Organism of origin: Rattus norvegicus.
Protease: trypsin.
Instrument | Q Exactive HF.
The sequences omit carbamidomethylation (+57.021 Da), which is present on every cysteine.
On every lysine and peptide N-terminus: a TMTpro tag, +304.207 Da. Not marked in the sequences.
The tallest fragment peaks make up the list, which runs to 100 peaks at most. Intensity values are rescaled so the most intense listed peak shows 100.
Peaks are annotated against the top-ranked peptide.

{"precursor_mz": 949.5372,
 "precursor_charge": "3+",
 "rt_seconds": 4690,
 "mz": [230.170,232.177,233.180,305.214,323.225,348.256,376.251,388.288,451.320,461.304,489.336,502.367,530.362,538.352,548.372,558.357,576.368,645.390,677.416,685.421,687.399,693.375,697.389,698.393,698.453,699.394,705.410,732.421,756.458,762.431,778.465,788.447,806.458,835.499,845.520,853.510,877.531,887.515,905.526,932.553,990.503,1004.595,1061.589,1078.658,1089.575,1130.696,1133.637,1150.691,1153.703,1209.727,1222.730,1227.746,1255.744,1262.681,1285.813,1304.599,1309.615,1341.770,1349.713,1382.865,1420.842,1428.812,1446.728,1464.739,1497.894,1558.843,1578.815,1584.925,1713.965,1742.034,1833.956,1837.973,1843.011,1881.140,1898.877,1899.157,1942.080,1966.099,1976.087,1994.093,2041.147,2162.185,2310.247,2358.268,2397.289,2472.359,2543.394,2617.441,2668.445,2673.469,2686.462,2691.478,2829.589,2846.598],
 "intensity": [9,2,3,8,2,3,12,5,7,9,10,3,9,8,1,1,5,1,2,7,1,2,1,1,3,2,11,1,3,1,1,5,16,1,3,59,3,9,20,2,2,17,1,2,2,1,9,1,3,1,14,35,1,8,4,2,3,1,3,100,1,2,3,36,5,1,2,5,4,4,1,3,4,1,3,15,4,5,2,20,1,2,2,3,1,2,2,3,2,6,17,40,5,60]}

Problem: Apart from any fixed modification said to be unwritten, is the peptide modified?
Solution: Modifications to report: none.

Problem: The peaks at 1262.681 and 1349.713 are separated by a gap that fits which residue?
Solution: gap=87.032; residue=serine (S); residue mass=87.032

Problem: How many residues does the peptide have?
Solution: The peptide is 18 residues long.

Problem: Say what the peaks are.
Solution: whole tag 305.21, a1 348.26, b1 376.25, y1 451.32, b2 489.34, int PK-CO 502.37, int PK 530.36, y2 538.35, a3 548.37, b3-H2O 558.36, b3 576.37, int DPK 645.39, a4 677.42, y3 685.42, b4-H2O 687.40, int PKPA 698.45, b4 705.41, int SDPK 732.42, y4 756.46, a5 778.47, b5-H2O 788.45, b5 806.46, y5-H2O 835.50, int PKPAF 845.52, y5 853.51, a6 877.53, b6-H2O 887.52, b6 905.53, int PKPAFS 932.55, b7 1004.60, b8 1133.64, b9 1262.68, y6 1285.81, b10 1349.71, y7 1382.87, b11-H2O 1446.73, b11 1464.74, y8 1497.89, y9 1584.93, y10 1713.97, y11 1843.01, y12 1942.08, a13 1966.10, b13-H2O 1976.09, b13 1994.09, y13 2041.15, b15 2162.19, y16 2358.27, p 2846.60

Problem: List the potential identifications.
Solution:
  ALSETVVEESDPKPAFSK [0.99]

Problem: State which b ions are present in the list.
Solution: b1, b2, b3, b4, b5, b6, b7, b8, b9, b10, b11, b13 and b15.

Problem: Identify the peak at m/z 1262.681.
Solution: m/z 1262.681 is labelled b9, which refers to the first 9 residues (ALSETVVEE), charge 1+.